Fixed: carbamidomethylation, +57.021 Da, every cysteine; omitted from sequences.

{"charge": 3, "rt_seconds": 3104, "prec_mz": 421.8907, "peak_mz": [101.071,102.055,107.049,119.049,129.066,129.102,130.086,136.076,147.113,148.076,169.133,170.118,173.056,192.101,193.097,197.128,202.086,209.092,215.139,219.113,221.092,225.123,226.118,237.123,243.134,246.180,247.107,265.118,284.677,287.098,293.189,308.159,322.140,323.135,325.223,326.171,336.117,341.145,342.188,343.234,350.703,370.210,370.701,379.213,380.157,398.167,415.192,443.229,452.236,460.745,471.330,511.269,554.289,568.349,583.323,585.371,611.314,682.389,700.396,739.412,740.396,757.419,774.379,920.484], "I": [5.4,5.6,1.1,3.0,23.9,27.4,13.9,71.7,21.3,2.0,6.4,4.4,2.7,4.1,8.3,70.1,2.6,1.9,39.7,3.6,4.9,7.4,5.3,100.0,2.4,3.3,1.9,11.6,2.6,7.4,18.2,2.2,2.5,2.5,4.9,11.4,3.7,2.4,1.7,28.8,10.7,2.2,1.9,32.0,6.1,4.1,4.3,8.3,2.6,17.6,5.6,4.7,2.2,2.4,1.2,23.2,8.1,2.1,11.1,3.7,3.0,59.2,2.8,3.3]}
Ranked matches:
- EITYGN(deam)NKPVK - almost certain
Modifications: deamidation on N6; Formula: C56H90N14O19; Mass error: -0.3 ppm; Share of listed intensity explained: 86%; Cleavages seen: 9 of 10; Organism: Homo sapiens; Neutral mass: 1262.650 Da
Peak annotations:
mz,ion
237.123,internal TY-CO
136.076,immonium Y
197.128,internal PV
757.419,y7
215.139,a2
379.213,y7^2+
343.234,y3
129.102,y1-H2O
585.371,y5
147.113,y1
293.189,y5^2+
460.745,y8^2+
130.086,y1-NH3
265.118,internal TY
326.171,b3-H2O
700.396,y6
350.703,y6^2+
193.097,internal YG-CO
225.123,b2-H2O
287.098,internal GN(deam)N
169.133,internal PV-CO
471.330,y4
102.055,a1
325.223,y3-H2O
221.092,internal YG
511.269,y9^2+
415.192,internal GN(deam)NK
336.117,internal YGN(deam)
246.180,y2
920.484,y8
740.396,y7-NH3
173.056,internal GN(deam)
284.677,y5-NH3^2+
452.236,y8-NH3^2+
322.140,internal TYG
568.349,y5-NH3
243.134,b2
247.107,internal TY-H2O
370.701,y7-NH3^2+
342.188,y6-NH3^2+

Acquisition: Origin (species): Homo sapiens. Sample details: material: ejaculated spermatozoa. Cleavage enzyme: trypsin. Fragmentation mode: HCD.